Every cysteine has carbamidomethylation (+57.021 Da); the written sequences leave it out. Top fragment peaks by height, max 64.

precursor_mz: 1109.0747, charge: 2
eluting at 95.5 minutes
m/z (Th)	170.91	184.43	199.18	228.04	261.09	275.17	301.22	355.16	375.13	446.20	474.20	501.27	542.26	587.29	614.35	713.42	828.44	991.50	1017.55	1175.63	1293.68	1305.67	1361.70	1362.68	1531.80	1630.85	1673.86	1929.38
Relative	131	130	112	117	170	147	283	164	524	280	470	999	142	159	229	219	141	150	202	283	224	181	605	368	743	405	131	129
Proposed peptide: MENVIVGLGEALYDVLPEGAK
Posterior probability: 99%
Modified residues: none; Monoisotopic mass: 2216.1399 Da; Error: -2.3 ppm; Intensity explained: 67%; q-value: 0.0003; Species: Segatella baroniae; Observed mass: 2216.135 Da; Residues whose order the peaks leave open: M1-E2, G7-L8, G9-E10, A11-Y13, P17-E18, G19-K21
Assignments: 275.17 (y3); 501.27 (y5); 614.35 (y6); 713.42 (y7); 828.44 (y8); 1175.63 (y11); 1361.70 (y13); 1531.80 (y15); 1630.85 (y16); 261.09 (b2); 375.13 (b3); 474.20 (b4); 587.29 (b5); 355.16 (PEGA internal)

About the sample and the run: Species of origin: Segatella baroniae B14. Prevotella bryantii B14 was grown anaerobically with or without monensin (ethanol vehicle control) and sampled over 72 h for label-free proteomics. The design compares monensin-treated and control cultures across time points, with triplicate cultures. The protein sample was treated with trypsin for digestion. Fragment spectra were generated by HCD and measured on Q Exactive HF.